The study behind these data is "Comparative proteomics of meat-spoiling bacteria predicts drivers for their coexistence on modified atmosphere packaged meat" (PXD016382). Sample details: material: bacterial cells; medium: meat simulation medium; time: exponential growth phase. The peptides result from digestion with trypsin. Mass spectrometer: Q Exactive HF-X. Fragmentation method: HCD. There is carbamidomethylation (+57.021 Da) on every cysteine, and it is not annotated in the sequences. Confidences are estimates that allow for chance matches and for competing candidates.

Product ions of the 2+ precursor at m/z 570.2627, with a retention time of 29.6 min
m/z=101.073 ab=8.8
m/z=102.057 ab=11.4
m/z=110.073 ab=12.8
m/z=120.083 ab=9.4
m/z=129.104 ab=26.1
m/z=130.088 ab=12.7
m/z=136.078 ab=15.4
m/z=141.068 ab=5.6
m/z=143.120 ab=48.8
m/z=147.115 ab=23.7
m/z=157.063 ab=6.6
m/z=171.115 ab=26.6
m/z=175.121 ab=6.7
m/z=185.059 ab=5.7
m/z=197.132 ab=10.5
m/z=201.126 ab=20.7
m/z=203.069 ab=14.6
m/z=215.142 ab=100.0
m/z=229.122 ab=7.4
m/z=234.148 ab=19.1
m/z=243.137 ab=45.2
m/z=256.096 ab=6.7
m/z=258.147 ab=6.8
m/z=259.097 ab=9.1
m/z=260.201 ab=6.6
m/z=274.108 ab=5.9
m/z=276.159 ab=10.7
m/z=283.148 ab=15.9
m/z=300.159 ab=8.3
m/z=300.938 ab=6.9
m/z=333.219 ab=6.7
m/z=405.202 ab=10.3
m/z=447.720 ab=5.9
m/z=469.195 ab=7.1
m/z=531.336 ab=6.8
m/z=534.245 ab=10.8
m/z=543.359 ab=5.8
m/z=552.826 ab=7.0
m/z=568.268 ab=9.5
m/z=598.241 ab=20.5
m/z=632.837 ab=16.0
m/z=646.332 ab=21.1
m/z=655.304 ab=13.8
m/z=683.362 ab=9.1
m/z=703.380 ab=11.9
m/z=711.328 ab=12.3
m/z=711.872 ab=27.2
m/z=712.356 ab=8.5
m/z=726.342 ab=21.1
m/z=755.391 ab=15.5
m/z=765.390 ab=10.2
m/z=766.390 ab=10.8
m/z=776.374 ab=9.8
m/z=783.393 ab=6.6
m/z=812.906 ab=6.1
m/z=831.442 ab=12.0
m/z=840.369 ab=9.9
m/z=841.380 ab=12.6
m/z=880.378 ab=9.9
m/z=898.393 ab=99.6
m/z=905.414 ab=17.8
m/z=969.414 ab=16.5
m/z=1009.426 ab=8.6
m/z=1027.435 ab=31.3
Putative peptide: AVEEIEM(+15.99)M(+15.99)R [99%]
Mods: oxidation on M7 and oxidation on M8 | Calculated mass: 1138.4998 Da | Precursor mass error: +9.6 ppm | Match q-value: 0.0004 | Protein: Guanylate kinase (gmk, A0A2R8A0N4) | Protein positions: 153-161
Identified fragments:
a2: 143.120
b2: 171.115
y4: 598.241
y7-CH4SO: 905.414
y7: 969.414
y5: 711.328
imm. E: 102.057
y6: 840.369
y6-CH4SO: 776.374
b3: 300.159
y3: 469.195
y1: 175.121